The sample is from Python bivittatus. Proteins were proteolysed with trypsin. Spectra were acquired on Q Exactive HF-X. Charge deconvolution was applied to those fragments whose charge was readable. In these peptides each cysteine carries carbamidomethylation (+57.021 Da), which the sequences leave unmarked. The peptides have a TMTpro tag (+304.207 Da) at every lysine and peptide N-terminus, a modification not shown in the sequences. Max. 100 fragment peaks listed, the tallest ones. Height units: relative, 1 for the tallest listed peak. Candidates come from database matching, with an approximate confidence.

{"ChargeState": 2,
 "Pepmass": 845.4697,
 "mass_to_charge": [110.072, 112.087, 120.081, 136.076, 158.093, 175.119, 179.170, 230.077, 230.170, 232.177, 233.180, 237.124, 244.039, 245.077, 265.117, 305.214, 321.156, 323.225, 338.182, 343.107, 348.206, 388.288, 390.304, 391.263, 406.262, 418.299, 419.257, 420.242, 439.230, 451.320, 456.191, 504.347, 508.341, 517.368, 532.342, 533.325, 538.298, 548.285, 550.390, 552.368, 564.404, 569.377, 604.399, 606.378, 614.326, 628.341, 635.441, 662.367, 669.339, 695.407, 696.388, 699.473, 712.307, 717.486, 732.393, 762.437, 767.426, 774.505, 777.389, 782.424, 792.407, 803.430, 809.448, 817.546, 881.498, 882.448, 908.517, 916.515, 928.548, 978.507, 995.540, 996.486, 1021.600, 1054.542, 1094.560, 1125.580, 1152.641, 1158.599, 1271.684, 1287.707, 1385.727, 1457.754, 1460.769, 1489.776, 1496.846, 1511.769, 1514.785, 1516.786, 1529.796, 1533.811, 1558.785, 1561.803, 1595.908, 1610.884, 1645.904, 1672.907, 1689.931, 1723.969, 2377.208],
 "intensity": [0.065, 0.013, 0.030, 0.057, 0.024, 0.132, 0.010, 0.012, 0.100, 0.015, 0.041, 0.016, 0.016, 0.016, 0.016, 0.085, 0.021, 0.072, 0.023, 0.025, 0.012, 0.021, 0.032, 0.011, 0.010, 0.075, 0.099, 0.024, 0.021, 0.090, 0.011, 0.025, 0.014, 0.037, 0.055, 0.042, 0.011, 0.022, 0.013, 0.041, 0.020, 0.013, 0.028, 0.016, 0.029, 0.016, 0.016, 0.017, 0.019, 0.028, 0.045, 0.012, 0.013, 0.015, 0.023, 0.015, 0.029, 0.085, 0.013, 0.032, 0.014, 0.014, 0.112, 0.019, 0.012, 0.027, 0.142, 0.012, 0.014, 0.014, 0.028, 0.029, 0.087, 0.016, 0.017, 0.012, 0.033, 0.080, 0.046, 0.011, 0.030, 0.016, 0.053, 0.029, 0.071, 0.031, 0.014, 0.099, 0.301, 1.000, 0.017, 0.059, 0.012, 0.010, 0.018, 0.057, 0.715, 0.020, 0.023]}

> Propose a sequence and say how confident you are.
NIYNVLMVTYR
Match probability: 99%

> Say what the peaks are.
112.09 imm. R-NH3, 136.08 imm. Y, 158.09 y1-NH3, 175.12 y1, 305.21 intact tag, 321.16 y2-NH3, 338.18 y2, 391.26 a1, 419.26 b1, 439.23 y3, 504.35 a2, 532.34 b2, 538.30 y4, 669.34 y5, 695.41 b3, 782.42 y6, 809.45 b4, 881.50 y7, 908.52 b5, 978.51 y8-NH3, 995.54 y8, 1021.60 b6, 1152.64 b7, 1158.60 y9, 1271.68 y10, 1689.93 precursor